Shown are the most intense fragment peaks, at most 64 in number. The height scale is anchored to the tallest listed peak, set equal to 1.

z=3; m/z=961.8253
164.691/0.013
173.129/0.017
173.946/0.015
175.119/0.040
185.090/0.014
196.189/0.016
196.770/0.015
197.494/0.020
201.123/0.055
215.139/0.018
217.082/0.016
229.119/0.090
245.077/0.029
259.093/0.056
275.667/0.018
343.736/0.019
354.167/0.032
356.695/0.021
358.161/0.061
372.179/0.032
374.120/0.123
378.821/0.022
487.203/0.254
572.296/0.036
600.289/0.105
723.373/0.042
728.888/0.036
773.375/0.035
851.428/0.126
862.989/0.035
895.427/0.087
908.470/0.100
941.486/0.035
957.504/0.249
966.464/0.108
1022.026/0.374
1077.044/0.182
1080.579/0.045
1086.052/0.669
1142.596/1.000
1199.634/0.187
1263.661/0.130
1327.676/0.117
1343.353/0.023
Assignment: IDEEILQEVINMGFDRNHLIESLR (0.90)
Mods: none | Monoisotopic mass: 2882.4596 Da | Error: -1.9 ppm | Share of listed intensity explained: 78% | Cleavages seen: 10 of 23 | Neutral mass: 2882.454 Da
Peak identities:
164.691/0.013 (none)
173.129/0.017 (none)
173.946/0.015 (none)
175.119/0.040 (y1)
185.090/0.014 (none)
196.189/0.016 (none)
196.770/0.015 (none)
197.494/0.020 (none)
201.123/0.055 (a2)
215.139/0.018 (none)
217.082/0.016 (internal ES)
229.119/0.090 (b2)
245.077/0.029 (internal DE)
259.093/0.056 (internal EE)
275.667/0.018 (none)
343.736/0.019 (none)
354.167/0.032 (internal EEI-H2O)
356.695/0.021 (none)
358.161/0.061 (b3)
372.179/0.032 (internal EEI)
374.120/0.123 (internal DEE)
378.821/0.022 (none)
487.203/0.254 (b4)
572.296/0.036 (a5)
600.289/0.105 (b5)
723.373/0.042 (none)
728.888/0.036 (y12 2+)
773.375/0.035 (none)
851.428/0.126 (y14 2+)
862.989/0.035 (none)
895.427/0.087 (none)
908.470/0.100 (none)
941.486/0.035 (none)
957.504/0.249 (y16 2+)
966.464/0.108 (none)
1022.026/0.374 (y17 2+)
1077.044/0.182 (y18-H2O 2+)
1080.579/0.045 (none)
1086.052/0.669 (y18 2+)
1142.596/1.000 (y19 2+)
1199.634/0.187 (none)
1263.661/0.130 (y21 2+)
1327.676/0.117 (none)
1343.353/0.023 (none)

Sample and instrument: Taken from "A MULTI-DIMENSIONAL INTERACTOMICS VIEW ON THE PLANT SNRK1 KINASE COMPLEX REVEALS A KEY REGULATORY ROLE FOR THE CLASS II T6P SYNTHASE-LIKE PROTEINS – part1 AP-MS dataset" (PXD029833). The specimen is from Arabidopsis thaliana. enzyme=trypsin.